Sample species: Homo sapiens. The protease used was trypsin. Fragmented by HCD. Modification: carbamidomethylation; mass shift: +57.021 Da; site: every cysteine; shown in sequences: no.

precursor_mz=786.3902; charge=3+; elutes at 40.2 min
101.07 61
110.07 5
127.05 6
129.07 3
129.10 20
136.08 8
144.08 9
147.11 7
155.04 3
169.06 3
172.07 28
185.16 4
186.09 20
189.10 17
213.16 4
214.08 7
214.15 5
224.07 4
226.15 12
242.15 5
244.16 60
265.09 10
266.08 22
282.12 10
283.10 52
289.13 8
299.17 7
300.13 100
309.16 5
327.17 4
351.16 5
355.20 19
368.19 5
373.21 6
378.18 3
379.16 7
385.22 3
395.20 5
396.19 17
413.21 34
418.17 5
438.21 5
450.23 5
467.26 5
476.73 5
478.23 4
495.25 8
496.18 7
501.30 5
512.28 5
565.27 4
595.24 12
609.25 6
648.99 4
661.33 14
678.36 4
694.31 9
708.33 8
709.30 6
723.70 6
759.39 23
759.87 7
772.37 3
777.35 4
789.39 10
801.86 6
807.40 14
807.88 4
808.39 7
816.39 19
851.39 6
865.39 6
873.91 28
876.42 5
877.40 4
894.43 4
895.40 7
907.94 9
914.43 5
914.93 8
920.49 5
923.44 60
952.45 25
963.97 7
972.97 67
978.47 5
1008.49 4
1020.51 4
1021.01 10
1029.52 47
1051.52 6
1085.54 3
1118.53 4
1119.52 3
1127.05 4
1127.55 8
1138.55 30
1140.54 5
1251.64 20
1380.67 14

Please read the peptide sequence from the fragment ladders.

Precursor record: m/z 786.3902 | charge 3+ | neutral mass 2356.149 Da.

In the y series, reading runs from the C-terminus and begins at water plus a proton (19.018):
y1 147.11: +128.09 = K
y2 244.16: +97.05 = P
y3 373.21: +129.05 = E
y4 501.30: +128.09 = K
y5 661.33: +160.03 = C(+57.02)
y6 789.39: +128.06 = Q
y7 952.45: +163.06 = Y
y8 1051.52: +99.07 = V
y9 1138.55: +87.03 = S
y10 1251.64: +113.09 = L/I
y11 1380.67: +129.03 = E
Delta (MH+ - last y): 976.49 = an unresolved gap

b ions in order from the N-terminus, measured from a proton (1.007):
b2 172.07: +171.06 = possibly G + N (order not shown)
b3 300.13: +128.06 = Q
b4 413.21: +113.08 = L/I
b5 512.28: +99.07 = V

Between the cleavages of b 512.28 and y 1380.67, by the precursor mass: 465.21 = an unresolved gap

Putting the steps together: [171.06]QLV[465.21]ELSVYQCKEPK. This is not a full sequence. Any L could be I.

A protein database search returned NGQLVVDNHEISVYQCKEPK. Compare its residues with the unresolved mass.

NG accounts for the 171.06 gap (calc. 171.064).
VDNH accounts for the 465.21 gap (calc. 465.197).
Its calculated mass is 2356.148 Da, and the precursor gives 2356.149.

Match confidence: very strong
Explained peaks:
  101.07 Imm-Q
  110.07 Imm-H
  129.10 y_1-H2O
  136.08 Imm-Y
  144.08 a_2
  147.11 y_1
  155.04 b_2-NH3
  172.07 b_2
  185.16 int. LV-CO
  186.09 int. GQ
  213.16 int. LV
  226.15 y_2-H2O
  242.15 y_4-H2O++
  244.16 y_2
  282.12 b_3-H2O
  283.10 b_3-NH3
  289.13 int. CK
  299.17 int. GQL
  300.13 b_3
  355.20 y_3-H2O
  373.21 y_3
  385.22 a_4
  395.20 y_6++
  396.19 b_4-NH3
  413.21 b_4
  418.17 int. CKE
  476.73 y_7++
  478.23 int. SVYQ
  495.25 b_5-NH3
  496.18 int. DNHE
  501.30 y_4
  512.28 b_5
  661.33 y_5
  772.37 y_6-NH3
  789.39 y_6
  807.88 y_13-NH3++
  816.39 y_13++
  865.39 y_14-NH3++
  873.91 y_14++
  914.93 y_15-NH3++
  923.44 y_15++
  952.45 y_7
  963.97 y_16-H2O++
  972.97 y_16++
  1020.51 y_17-H2O++
  1021.01 y_17-NH3++
  1029.52 y_17++
  1051.52 y_8
  1138.55 y_9
  1251.64 y_10
  1380.67 y_11